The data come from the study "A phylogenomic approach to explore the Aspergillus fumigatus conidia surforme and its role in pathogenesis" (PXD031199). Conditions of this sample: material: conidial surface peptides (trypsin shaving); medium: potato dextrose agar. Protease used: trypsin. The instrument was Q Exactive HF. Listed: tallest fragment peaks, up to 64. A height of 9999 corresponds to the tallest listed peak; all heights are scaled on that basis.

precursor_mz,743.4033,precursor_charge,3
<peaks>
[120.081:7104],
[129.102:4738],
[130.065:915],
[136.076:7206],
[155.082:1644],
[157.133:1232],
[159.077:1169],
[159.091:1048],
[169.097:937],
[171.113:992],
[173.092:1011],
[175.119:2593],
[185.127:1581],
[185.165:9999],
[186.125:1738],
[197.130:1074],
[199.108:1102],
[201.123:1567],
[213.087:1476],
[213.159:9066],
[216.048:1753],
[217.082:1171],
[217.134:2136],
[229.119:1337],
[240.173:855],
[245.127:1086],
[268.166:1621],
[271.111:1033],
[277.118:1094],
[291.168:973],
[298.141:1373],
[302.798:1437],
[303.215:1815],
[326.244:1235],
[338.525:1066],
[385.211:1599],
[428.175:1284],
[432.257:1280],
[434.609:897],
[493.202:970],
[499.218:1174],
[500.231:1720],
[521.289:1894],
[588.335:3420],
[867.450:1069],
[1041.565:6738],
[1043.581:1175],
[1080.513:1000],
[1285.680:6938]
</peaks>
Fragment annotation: 120.08 F immonium | 155.08 internal PG | 157.13 internal IA-28 | 159.08 internal TG | 171.11 internal GL | 173.09 internal AT | 175.12 y1 | 185.13 internal IA | 185.17 a2 | 199.11 internal TP | 201.12 internal ID-28 | 213.16 b2 | 217.08 internal SE | 217.13 internal PF-28 | 229.12 internal ID | 245.13 internal PF | 268.17 internal PGL | 303.22 y2 | 326.24 b3 | 432.26 y3 | 521.29 y9^2 | 1041.57 y9 | 1285.68 y11
Call: IVIATGSEATPFPGLNIDEKR
Probability: 90%
Competing matches: nothing close
Chemical formula: C99H162N26O32; Calculated mass: 2227.1848 Da; Precursor mass error: +1.4 ppm; Intensity explained: 61%; Stretches of unproven order: I1-V2, A4-T10, P11-F12, P13-D18